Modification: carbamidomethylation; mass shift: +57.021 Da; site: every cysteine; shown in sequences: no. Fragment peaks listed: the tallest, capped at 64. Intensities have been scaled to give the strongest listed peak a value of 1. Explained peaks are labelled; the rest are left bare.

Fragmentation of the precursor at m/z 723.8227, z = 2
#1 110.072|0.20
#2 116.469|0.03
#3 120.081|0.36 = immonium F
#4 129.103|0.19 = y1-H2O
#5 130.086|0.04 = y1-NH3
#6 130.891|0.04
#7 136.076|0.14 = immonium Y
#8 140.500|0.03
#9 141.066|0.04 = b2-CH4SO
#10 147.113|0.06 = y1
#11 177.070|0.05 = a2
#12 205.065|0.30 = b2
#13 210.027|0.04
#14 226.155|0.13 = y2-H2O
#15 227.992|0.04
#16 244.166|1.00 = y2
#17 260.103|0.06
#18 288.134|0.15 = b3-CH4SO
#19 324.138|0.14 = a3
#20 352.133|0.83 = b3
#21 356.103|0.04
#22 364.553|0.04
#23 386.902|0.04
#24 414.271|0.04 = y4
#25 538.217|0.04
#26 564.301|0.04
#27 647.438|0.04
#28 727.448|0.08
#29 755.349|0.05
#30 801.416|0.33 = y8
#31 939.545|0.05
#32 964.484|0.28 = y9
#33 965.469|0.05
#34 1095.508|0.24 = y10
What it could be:
1. M(ox)GFMYSQGDAVPK - confident, 99%
Chemical formula: C63H95N15O20S2
Calculated mass: 1445.6319 Da
Precursor error: -0.7 ppm
Cleavages seen: 7 of 12
Protein match: Putative beta-lactamase HcpE (hcpE, O25021)
Residues: 281-293
Organism: Helicobacter pylori
Stretches of unproven order: M1-G2, S6-D9, A10-V11

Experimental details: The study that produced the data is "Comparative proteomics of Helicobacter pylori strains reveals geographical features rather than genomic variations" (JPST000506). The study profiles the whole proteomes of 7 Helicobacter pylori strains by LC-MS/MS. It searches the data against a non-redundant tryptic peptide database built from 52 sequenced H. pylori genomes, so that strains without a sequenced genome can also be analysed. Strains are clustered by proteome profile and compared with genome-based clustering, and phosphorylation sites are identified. Recorded for this sample: organism: Helicobacter pylori. Proteolytic enzyme: trypsin.